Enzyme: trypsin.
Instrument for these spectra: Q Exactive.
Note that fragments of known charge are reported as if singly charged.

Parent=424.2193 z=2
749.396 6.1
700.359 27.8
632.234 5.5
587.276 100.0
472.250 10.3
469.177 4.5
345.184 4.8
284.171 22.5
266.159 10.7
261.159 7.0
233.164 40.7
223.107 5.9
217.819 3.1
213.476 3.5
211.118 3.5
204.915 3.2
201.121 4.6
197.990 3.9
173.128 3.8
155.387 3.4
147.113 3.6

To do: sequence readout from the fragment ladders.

With m/z 424.2193 and charge 2+, the precursor has a neutral mass of 846.424 Da.

y series from the C-terminal end, starting value H2O + H+ (19.018):
y1 147.113: +128.095 = K
y2 284.171: +137.058 = H
y4 472.250: +188.079 = a gap consistent with G + M, or S + T
y5 587.276: +115.026 = D
y6 700.359: +113.083 = L/I
Remainder from the last y ion to MH+: 147.07 = F

Partial sequence: FLD<gap 188.079>HK. I and L are not distinguished.

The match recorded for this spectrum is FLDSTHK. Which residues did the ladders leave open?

188.079 Da is ST, whose residues add up to 188.080.
Calculated mass 846.424 Da; observed 846.424 Da.

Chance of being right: 0.99
Annotation:
- y1, 147.11
- a2, 233.16
- b2, 261.16
- y2-H2O, 266.16
- y2, 284.17
- y4, 472.25
- y5, 587.28
- y6, 700.36